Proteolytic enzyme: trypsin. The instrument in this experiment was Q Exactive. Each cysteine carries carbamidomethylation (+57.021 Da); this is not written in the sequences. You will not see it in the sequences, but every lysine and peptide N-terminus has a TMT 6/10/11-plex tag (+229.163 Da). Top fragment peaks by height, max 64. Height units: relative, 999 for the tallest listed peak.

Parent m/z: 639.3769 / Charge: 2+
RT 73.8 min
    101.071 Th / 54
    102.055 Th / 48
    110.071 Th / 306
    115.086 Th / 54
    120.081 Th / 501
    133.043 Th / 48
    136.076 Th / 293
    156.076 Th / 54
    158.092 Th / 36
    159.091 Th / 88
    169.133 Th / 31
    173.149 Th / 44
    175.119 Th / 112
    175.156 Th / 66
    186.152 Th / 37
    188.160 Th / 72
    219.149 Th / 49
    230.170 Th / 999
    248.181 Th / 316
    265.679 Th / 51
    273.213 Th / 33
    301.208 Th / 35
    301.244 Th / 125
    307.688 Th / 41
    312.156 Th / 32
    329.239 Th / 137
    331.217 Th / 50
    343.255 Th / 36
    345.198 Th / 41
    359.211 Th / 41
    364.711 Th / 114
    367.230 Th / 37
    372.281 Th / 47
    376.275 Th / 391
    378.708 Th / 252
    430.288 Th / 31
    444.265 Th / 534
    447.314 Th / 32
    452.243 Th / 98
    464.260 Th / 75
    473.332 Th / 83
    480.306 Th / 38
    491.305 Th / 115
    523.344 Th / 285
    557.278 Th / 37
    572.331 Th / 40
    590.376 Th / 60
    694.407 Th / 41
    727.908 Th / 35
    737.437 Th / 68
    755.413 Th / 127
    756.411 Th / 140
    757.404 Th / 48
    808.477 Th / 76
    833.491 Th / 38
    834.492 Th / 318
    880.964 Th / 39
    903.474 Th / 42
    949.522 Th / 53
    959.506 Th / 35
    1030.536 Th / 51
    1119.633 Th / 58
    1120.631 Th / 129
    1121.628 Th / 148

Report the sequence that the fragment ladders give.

The precursor's neutral mass is 1276.739 Da, given m/z 639.3769 and charge 2+.

y ladder from the C-terminus, baseline water + proton = 19.018:
y1 376.275: +357.257 = K(+229.16)
y2 523.344: +147.069 = F
y4 737.437: +214.093 = a gap, perhaps D + V
y5 834.492: +97.055 = P
y6 949.522: +115.030 = D
Delta mass, final y ion to intact peptide (MH+): 328.22 = V with the terminal +229.16

Reading from the N-terminal end, the b series starts at a proton (1.007):
b1 329.239: +328.232 = V with the terminal +229.16
b2 444.265: +115.026 = D
b? 755.413: +311.148 = a gap (residues unknown)
From the last b ion to the whole peptide (MH+, less water): 504.32 = a gap, perhaps F + K(+229.16)

These singly charged ions give only part of the sequence: VDP<214.093>FK.

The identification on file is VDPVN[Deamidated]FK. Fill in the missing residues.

214.093 Da is VN[Deamidated], whose residues add up to 214.095.
Calculated mass 1276.743 Da; observed 1276.739 Da.

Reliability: 0.95
Marked peaks:
F immonium	120.081
tag ion	230.170
a1	301.244
internal-DPV	312.156
b1	329.239
y1	376.275
b2	444.265
y2	523.344
y4	737.437
b5	755.413
y5	834.492
y6	949.522